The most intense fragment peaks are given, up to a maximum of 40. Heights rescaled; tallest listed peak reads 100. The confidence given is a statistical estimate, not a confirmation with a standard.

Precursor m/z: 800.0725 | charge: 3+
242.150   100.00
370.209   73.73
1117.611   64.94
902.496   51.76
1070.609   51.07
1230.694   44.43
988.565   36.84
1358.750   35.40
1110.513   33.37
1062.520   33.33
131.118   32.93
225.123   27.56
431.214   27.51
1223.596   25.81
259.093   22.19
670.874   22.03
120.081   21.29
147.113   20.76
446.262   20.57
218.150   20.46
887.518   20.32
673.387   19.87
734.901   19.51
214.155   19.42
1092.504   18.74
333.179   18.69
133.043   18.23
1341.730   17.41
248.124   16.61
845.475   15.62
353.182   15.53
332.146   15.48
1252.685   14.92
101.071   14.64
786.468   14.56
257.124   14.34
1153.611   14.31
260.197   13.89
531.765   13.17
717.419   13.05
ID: EEIPVHEEFILC[+57.0215]GGAETQVLK (confidence 99%)
Modifications: carbamidomethylation on C12
Monoisotopic mass: 2397.1886 Da
Share of listed intensity explained: 30%
Bond coverage: 10 of 20
Neutral mass: 2397.196 Da
Residues whose order the peaks leave open: I3-H6, E7-F9, G14-A15, E16-V19
What each peak is: y9 = 902.496, b9 = 1110.513, y10 = 1062.520, b10 = 1223.596, b2 = 259.093, imm F = 120.081, y1 = 147.113, b9-H2O = 1092.504, imm C(cam) = 133.043, y8 = 845.475, b6^2 = 353.182, imm Q = 101.071, y2 = 260.197, y10^2 = 531.765, y6 = 717.419

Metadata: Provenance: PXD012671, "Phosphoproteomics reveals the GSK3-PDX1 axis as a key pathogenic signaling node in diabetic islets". Organisms in this study: Homo sapiens and Mus musculus. Recorded for this sample: material: pancreatic islets. Proteins were cut into peptides with trypsin. The peptide ions were fragmented by HCD; the mass spectrometer was Q Exactive.